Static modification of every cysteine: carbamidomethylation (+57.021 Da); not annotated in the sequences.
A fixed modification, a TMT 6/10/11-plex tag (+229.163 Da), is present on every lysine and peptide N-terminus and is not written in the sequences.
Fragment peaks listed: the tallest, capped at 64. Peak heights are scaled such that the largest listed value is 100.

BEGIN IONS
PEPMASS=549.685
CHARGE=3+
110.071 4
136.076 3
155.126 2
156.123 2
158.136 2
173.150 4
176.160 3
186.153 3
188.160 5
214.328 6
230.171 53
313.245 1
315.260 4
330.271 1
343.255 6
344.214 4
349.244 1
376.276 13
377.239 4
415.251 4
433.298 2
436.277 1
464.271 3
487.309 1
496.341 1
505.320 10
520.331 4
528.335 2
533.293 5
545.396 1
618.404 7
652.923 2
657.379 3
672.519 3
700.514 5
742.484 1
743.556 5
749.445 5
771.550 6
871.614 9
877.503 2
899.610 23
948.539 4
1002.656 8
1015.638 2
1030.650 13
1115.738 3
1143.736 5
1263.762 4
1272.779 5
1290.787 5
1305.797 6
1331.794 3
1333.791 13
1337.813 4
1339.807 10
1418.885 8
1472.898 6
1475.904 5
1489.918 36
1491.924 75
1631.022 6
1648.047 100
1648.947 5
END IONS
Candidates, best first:
1) NAIEKLSGK (confidence 0.90)
Modifications: only the fixed ones
Share of listed intensity explained: 15%
Bond coverage: 7 of 8
Stretches of unproven order: K5-L6
What each peak is: whole tag 230.171, b(1) 344.214, y(1) 376.276, b(2) 415.251, y(2) 433.298, y(3) 520.331, b(3) 528.335, b(4) 657.379

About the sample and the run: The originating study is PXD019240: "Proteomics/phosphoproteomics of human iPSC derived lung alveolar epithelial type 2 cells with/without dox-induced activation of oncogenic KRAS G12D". Sample species: Homo sapiens. The sample: strain: iPSC line with NKX2-1 GFP and SFTPC tdTomato reporters; material: iPSC-derived alveolar epithelial type 2 cells; genotype: doxycycline-inducible KRAS G12D in AAVS1; extract: whole proteome; tmt mix: doxycycline vs vehicle. Proteins were proteolysed with trypsin. Mass spectrometer: Q Exactive HF-X. The peak lists were processed by MaxQuant, which moves fragments of known charge to their 1+ m/z.